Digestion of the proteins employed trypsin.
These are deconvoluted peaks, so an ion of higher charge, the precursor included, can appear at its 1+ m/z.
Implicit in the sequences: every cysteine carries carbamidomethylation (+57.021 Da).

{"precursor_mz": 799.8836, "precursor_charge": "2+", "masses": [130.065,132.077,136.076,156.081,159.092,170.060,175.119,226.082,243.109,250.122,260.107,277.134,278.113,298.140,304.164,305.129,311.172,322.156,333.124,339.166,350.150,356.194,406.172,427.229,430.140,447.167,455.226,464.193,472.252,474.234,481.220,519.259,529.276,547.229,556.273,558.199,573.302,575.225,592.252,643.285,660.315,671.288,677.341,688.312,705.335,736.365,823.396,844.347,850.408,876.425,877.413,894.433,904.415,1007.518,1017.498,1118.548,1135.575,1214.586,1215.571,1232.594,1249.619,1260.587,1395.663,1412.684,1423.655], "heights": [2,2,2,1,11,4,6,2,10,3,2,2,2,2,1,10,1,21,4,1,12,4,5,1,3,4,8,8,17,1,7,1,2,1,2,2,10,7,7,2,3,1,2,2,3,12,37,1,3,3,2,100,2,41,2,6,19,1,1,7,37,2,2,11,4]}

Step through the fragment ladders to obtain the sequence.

Precursor neutral mass is 1597.753 Da (m/z 799.8836, charge state 2+).

y ions in order from the C-terminus, measured from water plus a proton (19.018):
y1 175.119: +156.101 = R
y2 304.164: +129.045 = E
y4 472.252: +168.088 = a mass that would fit A + P
y5 573.302: +101.050 = T
y6 736.365: +163.063 = Y
y7 823.396: +87.031 = S
y8 894.433: +71.037 = A
y9 1007.518: +113.085 = L/I
y10 1135.575: +128.057 = Q
y11 1249.619: +114.044 = N
y12 1412.684: +163.065 = Y
Remainder from the last y ion to MH+: 186.08 = W

Take a proton (1.007) as the start and read the b series from the N-terminus:
b2 350.150: +349.143 = a mass that would fit W + Y
b3 464.193: +114.043 = N
b4 592.252: +128.059 = Q
b5 705.335: +113.083 = L/I

Together the steps give WYNQLASYT[gap 168.088]ER, with each open stretch written as its mass. Read L as L or I.

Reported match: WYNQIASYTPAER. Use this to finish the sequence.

PA weighs 168.090, for the gap of 168.088.
Its calculated mass is 1597.753 Da, and the precursor gives 1597.753.

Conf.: 0.99
Ion assignments: 136.076 imm Y, 159.092 imm W, 175.119 y1, 243.109 internal-NQ, 278.113 internal-YN, 298.140 internal-PAE, 304.164 y2, 322.156 a2, 350.150 b2, 356.194 internal-NQI, 406.172 internal-YNQ, 427.229 internal-NQIA, 447.167 b3-NH3, 455.226 y4-NH3, 464.193 b3, 472.252 y4, 519.259 internal-YNQI, 556.273 y5-NH3, 573.302 y5, 575.225 b4-NH3, 592.252 b4, 677.341 a5, 688.312 b5-NH3, 705.335 b5, 736.365 y6, 823.396 y7, 876.425 y8-H2O, 877.413 y8-NH3, 894.433 y8, 1007.518 y9, 1118.548 y10-NH3, 1135.575 y10, 1232.594 y11-NH3, 1249.619 y11, 1395.663 y12-NH3, 1412.684 y12